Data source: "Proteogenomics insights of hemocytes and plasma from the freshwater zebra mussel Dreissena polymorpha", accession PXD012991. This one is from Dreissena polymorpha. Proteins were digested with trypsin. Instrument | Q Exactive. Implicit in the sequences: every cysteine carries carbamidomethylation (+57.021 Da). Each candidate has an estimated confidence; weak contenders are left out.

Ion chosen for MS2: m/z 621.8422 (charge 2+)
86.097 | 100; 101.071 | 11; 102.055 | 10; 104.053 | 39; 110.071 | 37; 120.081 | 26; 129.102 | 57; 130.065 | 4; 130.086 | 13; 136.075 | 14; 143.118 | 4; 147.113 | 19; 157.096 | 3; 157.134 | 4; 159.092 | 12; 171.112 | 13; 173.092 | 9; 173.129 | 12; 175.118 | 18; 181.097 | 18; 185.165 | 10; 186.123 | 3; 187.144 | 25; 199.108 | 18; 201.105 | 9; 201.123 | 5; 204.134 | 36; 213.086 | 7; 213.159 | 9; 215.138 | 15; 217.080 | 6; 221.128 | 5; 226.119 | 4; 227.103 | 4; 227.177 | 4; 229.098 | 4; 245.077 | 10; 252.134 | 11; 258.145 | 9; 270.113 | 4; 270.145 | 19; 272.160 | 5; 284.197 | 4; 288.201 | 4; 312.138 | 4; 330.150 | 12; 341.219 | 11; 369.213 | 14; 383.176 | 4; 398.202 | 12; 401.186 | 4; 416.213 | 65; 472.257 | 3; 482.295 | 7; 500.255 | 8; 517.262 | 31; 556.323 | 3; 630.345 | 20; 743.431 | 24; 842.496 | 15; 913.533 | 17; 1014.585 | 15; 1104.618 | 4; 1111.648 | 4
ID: MPTAVLITPDGK
ID confidence: confident, 99%
Modifications: none
Precursor error: +0.7 ppm
Bonds covered: 10 of 11
Peak annotations: L/I immonium at 86.097 | y4 at 416.213 | y1-18 at 129.102 | M immonium at 104.053 | y2 at 204.134 | y5 at 517.262 | IT-28 internal at 187.144 | y7 at 743.431 | y6 at 630.345 | y1 at 147.113 | PTA internal at 270.145 | PT internal at 199.108 | PT-18 internal at 181.097 | y9 at 913.533 | y10 at 1014.585 | IT internal at 215.138 | y8 at 842.496 | PTAV internal at 369.213 | AV internal at 171.112 | y1-17 at 130.086 | y4-18 at 398.202 | b3 at 330.150 | PTA-18 internal at 252.134 | VL-28 internal at 185.165 | a2 at 201.105 | TA internal at 173.092 | VL internal at 213.159 | b5 at 500.255 | PTAVL internal at 482.295 | PD internal at 213.086 | TAV internal at 272.160 | b4 at 401.186 | AV-28 internal at 143.118 | b3-18 at 312.138 | y11 at 1111.648 | b2 at 229.098 | LI internal at 227.177 | b4-18 at 383.176 | AVL internal at 284.197 | y11^2 at 556.323 | a5 at 472.257 | y2-18 at 186.123